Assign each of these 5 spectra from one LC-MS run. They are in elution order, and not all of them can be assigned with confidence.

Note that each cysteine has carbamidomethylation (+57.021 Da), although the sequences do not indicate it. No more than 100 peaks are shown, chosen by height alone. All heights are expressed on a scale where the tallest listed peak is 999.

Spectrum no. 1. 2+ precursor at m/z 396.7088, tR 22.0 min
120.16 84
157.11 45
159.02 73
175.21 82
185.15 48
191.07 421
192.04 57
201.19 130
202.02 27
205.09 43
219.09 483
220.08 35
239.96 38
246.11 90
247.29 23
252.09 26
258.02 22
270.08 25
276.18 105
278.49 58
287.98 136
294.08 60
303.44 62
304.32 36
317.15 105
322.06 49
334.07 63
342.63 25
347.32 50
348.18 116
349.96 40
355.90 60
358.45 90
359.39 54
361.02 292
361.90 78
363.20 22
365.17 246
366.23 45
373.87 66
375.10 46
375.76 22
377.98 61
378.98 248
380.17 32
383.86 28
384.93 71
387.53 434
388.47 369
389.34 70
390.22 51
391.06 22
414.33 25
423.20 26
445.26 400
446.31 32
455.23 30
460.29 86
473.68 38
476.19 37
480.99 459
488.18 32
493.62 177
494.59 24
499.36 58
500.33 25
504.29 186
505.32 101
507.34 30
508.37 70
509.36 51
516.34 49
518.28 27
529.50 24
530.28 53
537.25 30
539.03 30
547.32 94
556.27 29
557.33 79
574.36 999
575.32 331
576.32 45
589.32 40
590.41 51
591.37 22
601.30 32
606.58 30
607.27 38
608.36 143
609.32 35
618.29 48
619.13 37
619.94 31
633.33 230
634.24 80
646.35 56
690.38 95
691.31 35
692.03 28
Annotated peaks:
574.36 → y5
219.09 → b2
387.53 → parent-H2O^2
191.07 → a2
445.26 → y4
575.32 → y5 isotope
201.19 → b2-H2O
348.18 → b3
317.15 → y3
547.32 → b5
246.11 → y2
120.16 → imm. F
175.21 → y1
618.29 → b6
157.11 → y1-H2O
476.19 → b4
446.31 → y4 isotope
601.30 → b6-NH3
556.27 → y5-H2O
Best hit: AFEQAAR (confidence 90%)
Explained intensity: 41% | Bond coverage: 5 of 6 | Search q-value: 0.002 | Order not shown by the fragments: A1-F2

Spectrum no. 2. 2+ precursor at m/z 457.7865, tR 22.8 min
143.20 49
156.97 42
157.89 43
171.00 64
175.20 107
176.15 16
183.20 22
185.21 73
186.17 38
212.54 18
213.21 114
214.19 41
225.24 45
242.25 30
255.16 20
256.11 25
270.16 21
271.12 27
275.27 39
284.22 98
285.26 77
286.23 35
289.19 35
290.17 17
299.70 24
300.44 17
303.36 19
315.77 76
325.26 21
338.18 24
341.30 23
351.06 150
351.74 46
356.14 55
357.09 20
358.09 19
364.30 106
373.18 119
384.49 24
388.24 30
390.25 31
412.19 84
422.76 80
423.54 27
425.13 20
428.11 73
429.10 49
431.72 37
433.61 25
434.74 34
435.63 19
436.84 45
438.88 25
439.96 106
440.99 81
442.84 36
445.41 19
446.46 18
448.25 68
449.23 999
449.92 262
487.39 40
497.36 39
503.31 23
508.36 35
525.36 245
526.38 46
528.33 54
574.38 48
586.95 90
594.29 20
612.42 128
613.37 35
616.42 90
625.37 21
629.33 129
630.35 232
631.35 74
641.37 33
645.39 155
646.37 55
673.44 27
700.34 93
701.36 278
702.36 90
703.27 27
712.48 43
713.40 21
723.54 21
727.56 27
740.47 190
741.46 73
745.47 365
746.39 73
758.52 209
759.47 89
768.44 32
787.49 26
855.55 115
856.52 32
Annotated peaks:
449.23 → parent-H2O^2
525.36 → b5
758.52 → y7
740.47 → b7
645.39 → y6
612.42 → b6
373.18 → y3-NH3
175.20 → y1
759.47 → y7 isotope
412.19 → b4
646.37 → y6 isotope
574.38 → y5
526.38 → b5 isotope
508.36 → b5-NH3
613.37 → b6 isotope
390.25 → y3
242.25 → a2
503.31 → y4
341.30 → b3
270.16 → b2
723.54 → b7-NH3
Best hit: RIAALSQR (confidence 98%)
Explained intensity: 36% | Bond coverage: 7 of 7 | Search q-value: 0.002 | Order not shown by the fragments: none

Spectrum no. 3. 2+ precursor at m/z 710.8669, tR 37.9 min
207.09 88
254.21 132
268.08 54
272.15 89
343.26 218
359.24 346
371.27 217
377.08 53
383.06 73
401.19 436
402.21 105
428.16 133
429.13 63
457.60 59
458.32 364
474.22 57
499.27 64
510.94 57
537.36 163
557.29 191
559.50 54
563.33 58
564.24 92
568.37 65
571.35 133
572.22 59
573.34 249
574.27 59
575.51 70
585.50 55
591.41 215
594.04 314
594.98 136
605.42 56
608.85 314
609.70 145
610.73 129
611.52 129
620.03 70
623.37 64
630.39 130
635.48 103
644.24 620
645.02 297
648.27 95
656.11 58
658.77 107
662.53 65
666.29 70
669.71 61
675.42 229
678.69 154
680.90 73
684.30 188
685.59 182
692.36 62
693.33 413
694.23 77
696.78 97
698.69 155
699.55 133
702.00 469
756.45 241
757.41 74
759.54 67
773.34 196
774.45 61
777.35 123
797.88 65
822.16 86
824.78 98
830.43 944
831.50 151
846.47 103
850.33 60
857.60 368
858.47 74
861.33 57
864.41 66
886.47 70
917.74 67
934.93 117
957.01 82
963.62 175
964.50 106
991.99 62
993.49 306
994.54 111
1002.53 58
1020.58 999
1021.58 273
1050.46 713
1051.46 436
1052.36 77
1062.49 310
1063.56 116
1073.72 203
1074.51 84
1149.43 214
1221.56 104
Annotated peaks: no assignments
Best hit: no reliable match

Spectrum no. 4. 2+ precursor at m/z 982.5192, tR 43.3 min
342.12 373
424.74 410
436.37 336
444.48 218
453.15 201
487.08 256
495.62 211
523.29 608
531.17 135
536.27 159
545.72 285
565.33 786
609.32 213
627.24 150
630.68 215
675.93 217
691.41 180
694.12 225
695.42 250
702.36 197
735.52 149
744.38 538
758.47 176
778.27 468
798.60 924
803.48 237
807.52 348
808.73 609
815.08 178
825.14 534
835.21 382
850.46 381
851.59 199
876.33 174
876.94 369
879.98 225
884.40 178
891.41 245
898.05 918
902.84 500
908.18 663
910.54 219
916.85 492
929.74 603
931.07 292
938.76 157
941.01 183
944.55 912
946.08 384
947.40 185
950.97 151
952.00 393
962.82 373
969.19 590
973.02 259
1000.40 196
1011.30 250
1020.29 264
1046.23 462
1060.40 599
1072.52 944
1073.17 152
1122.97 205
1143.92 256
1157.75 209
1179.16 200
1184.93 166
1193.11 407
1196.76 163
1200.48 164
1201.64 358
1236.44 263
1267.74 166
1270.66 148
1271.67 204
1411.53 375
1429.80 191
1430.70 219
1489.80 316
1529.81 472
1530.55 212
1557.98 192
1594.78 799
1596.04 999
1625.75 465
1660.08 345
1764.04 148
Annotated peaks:
1072.52 → y8
944.55 → y7
1594.78 → y13
565.33 → y4
807.52 → y6
436.37 → y3
694.12 → y5
1157.75 → b12
1271.67 → y10
1200.48 → y9
1270.66 → b13
Best hit: VAAGAPILAQQHIEETCR (confidence 95%)
Explained intensity: 17% | Bond coverage: 9 of 17 | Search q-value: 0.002 | Order not shown by the fragments: V1-A5, P6-L8, T16-R18

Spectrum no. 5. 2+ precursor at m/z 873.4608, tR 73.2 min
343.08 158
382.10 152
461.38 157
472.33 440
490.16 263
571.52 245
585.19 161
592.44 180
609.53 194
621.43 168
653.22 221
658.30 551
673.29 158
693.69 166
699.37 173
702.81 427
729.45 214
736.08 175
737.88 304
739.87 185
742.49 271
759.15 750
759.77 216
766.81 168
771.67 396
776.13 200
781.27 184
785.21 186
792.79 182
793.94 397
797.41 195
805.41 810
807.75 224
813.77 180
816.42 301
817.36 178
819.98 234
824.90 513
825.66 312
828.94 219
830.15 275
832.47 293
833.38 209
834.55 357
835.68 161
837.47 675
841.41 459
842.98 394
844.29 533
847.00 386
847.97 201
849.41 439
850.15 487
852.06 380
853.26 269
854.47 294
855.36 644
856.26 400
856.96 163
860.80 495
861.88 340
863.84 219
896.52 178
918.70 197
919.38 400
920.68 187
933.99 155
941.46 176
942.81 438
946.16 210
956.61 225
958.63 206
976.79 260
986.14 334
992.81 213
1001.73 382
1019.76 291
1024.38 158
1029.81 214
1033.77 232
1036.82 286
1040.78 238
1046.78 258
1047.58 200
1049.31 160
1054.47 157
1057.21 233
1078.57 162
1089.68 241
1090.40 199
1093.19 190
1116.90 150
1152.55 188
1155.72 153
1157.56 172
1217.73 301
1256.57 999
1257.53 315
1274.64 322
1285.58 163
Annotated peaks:
1256.57 → y11
805.41 → y7
658.30 → y6
472.33 → y4
1274.64 → b11
1257.53 → y11 isotope
490.16 → b4
941.46 → b8
343.08 → b3
Best hit: DLNM[Oxidation]PIQIFGEPTVR (confidence 85%)
Explained intensity: 14% | Bond coverage: 5 of 14 | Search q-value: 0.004 | Order not shown by the fragments: D1-N3, P5-I8, G10-E11, P12-R15

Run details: Recorded for this sample: organism: Azotobacter chroococcum; strain: NCIMB 8003; material: cells. The protease used was trypsin. Spectra were acquired by CID fragmentation; the instrument was Orbitrap Fusion. MS2 resolution: low (0.5 m/z tolerance).